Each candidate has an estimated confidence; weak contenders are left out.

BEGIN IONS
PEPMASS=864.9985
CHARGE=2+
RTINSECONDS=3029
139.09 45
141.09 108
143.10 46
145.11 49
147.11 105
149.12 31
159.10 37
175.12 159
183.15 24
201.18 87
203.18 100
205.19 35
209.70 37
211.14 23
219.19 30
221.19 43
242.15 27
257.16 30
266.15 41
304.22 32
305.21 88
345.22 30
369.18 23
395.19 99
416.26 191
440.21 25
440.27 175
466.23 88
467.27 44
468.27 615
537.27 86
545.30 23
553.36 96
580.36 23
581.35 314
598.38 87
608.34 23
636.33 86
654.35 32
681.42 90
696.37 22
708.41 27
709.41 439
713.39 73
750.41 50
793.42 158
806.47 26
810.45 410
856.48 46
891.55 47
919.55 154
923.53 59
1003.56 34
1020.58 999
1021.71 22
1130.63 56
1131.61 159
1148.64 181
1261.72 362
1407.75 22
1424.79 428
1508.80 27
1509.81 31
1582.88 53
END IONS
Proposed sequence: (+304.21)-YLQPLPPAEAAVR
Posterior probability: 99%
Mods: an iTRAQ 8-plex tag on the N-terminus
Chemical formula: C73[13C]7H129N20[15N]O21
Monoisotopic mass: 1727.9877 Da
Precursor mass error: -3.0 ppm
Peptide ends: one end was not made by the enzyme
Order taken from the database: P7-A8, A11-V12
Fragment matches: y1 +R at 175.12 | y3 +AV at 345.22 | y4 +A at 416.26 | y5 +E at 545.30 | y7 +PA at 713.39 | y8 +P at 810.45 | y9 +L at 923.53 | y10 +P at 1020.58 | y11 +Q at 1148.64 | y12 +L at 1261.72 | b1 +(+304.21)-Y at 468.27 | b2 +L at 581.35 | b3 +Q at 709.41 | b4 +P at 806.47 | b5 +L at 919.55 | y2-NH3 at 257.16 | y7-NH3 at 696.37 | y8-NH3 at 793.42 | y10-NH3 at 1003.56 | y11-H2O at 1130.63 | y11-NH3 at 1131.61 | a2 at 553.36 | a3 at 681.42 | a5 at 891.55 | prec-NH3²⁺ at 856.48 | int. PL-CO at 183.15 | int. PL at 211.14 | int. LQ at 242.15 | int. PPA at 266.15 | int. PAEA at 369.18 | int. PPAE at 395.19 | int. PAEAA at 440.21 | int. PPAEA at 466.23 | int. PPAEAA at 537.27

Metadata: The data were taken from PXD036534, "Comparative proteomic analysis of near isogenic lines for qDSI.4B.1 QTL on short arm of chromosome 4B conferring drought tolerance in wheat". The sample was obtained from Triticum aestivum. Near-isogenic wheat lines differing at the drought tolerance QTL qDSI.4B.1 on chromosome 4BS (tolerant versus susceptible isolines) were grown under well-watered or drought stress conditions, and flag leaves were sampled 7 days after anthesis. Leaf proteomes were compared by iTRAQ 8-plex labelling to find proteins behind the tolerance, with three biological replicates. The sample: strain: near-isogenic line pair qDSI.4B.1-8; material: flag leaf; time: 7 days after anthesis; fraction: 8. Proteins were proteolysed with trypsin. Instrument for these spectra: Q Exactive HF.